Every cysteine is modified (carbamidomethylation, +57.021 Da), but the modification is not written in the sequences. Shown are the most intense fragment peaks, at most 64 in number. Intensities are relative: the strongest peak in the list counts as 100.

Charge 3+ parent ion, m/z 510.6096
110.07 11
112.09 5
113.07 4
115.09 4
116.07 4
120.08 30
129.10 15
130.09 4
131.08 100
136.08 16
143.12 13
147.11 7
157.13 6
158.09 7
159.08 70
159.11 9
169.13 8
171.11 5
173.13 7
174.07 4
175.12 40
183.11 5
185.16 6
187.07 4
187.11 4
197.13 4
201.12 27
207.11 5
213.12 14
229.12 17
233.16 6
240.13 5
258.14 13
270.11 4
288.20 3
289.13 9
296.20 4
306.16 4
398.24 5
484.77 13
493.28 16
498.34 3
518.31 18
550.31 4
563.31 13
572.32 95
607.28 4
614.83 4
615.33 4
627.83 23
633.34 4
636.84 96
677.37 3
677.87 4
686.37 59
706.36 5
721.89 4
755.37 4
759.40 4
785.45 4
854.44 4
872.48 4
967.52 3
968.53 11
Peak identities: y1 175.12, y2 306.16, y4 518.31, y5 633.34, y8(2+) 493.28, y10(2+) 572.32, y11(2+) 636.84, y12(2+) 686.37, y13(2+) 721.89, b2 159.08, b3 258.14, y1-NH3 158.09, y2-NH3 289.13, y5-H2O 615.33, y8-NH3 968.53, y8-NH3(2+) 484.77, y10-H2O(2+) 563.31, y11-H2O(2+) 627.83, y12-H2O(2+) 677.37, b3-H2O 240.13, a2 131.08, int(AV-CO) 143.12, int(PV-CO) 169.13, int(AV) 171.11, int(EG) 187.07, int(PV) 197.13, int(VE-CO) 201.12, int(VE) 229.12, immonium R-NH3 112.09, y12-H2O(2+) iso1 677.87
Rank 1: SAVEGTPVRDLVMR
Confidence in the match: firm, 99%
Also possible: none found
PTMs: none | Molecular formula: C64H112N20O21S | Share of listed intensity explained: 76% | Bond coverage: 9 of 13 | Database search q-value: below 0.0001 | Precursor neutral mass: 1528.807 Da

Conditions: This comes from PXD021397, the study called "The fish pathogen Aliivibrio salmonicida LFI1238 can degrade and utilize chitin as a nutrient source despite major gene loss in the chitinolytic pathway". The sample was sourced from Aliivibrio salmonicida LFI1238. Peptides were generated by digestion with trypsin. Fragmentation: HCD; instrument: Q Exactive.